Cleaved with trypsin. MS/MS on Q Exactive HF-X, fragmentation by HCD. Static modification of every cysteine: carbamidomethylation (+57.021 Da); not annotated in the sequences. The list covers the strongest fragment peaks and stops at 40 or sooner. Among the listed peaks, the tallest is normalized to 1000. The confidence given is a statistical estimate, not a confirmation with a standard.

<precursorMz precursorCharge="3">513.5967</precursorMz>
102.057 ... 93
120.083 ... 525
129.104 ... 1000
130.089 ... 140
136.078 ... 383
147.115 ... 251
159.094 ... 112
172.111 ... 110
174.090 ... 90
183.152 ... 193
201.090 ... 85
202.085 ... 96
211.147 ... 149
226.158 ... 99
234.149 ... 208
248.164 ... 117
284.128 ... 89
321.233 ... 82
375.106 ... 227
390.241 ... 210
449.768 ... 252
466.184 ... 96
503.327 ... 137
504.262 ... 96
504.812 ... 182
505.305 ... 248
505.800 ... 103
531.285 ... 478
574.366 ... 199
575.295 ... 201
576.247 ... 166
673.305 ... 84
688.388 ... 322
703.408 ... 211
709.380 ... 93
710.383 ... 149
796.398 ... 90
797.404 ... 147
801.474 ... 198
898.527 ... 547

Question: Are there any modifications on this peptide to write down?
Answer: Yes, it carries oxidation on M1.

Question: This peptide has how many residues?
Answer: 14 amino acid residues.

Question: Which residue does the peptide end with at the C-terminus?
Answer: Lysine, i.e. K.

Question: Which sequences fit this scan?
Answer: {"M(ox)ANKDPYEALGVSK": 0.99}

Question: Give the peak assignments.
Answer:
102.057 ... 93 imm. E
120.083 ... 525 ?
129.104 ... 1000 y1-H2O
130.089 ... 140 y1-NH3
136.078 ... 383 imm. Y
147.115 ... 251 y1
159.094 ... 112 ?
172.111 ... 110 ?
174.090 ... 90 ?
183.152 ... 193 ?
201.090 ... 85 ?
202.085 ... 96 ?
211.147 ... 149 ?
226.158 ... 99 ?
234.149 ... 208 y2
248.164 ... 117 ?
284.128 ... 89 ?
321.233 ... 82 ?
375.106 ... 227 ?
390.241 ... 210 y4
449.768 ... 252 ?
466.184 ... 96 ?
503.327 ... 137 y5
504.262 ... 96 ?
504.812 ... 182 ?
505.305 ... 248 ?
505.800 ... 103 ?
531.285 ... 478 ?
574.366 ... 199 y6
575.295 ... 201 ?
576.247 ... 166 ?
673.305 ... 84 b6
688.388 ... 322 ?
703.408 ... 211 y7
709.380 ... 93 ?
710.383 ... 149 ?
796.398 ... 90 ?
797.404 ... 147 ?
801.474 ... 198 ?
898.527 ... 547 ?
Another precursor seems to contribute: KPIIAGNWK/2 at m/z 513.82, with 226.158 -> b2 | 504.262 -> y4 | 688.388 -> y6 | 801.474 -> y7 | 898.527 -> y8